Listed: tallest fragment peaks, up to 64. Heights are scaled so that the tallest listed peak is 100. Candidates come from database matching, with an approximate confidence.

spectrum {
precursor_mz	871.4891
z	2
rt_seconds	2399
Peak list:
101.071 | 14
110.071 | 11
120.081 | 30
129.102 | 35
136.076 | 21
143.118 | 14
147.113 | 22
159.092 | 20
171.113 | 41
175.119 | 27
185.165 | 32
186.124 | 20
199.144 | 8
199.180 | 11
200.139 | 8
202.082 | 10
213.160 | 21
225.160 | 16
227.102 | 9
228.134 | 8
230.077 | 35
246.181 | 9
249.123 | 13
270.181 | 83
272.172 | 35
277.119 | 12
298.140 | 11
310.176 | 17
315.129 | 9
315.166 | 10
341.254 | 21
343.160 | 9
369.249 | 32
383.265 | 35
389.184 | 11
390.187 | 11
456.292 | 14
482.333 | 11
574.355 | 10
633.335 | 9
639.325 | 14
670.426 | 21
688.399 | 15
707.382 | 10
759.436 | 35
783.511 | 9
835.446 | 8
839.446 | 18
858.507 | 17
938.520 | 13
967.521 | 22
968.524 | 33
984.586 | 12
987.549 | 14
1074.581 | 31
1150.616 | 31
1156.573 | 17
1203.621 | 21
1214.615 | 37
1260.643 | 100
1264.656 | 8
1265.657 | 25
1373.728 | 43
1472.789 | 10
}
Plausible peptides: {"VAVVLGESEVANGTAVVK": "very high"}
PTMs: none; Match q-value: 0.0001; Neutral mass: 1740.964 Da
Fragment matches: 129.102 [y1-H2O], 143.118 [a2], 147.113 [y1], 171.113 [b2], 185.165 [internal VL-CO], 199.144 [internal VV], 213.160 [internal VL], 246.181 [y2], 270.181 [b3], 341.254 [a4], 369.249 [b4], 383.265 [internal AVVL], 482.333 [b5], 574.355 [y6], 688.399 [y7], 759.436 [y8], 858.507 [y9], 987.549 [y10], 1074.581 [y11], 1150.616 [b12-H2O], 1203.621 [y12], 1260.643 [y13], 1373.728 [y14], 1472.789 [y15]

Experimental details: The sample was digested using trypsin. The measurements used Orbitrap Exploris 480 as the mass spectrometer and HCD for fragmentation.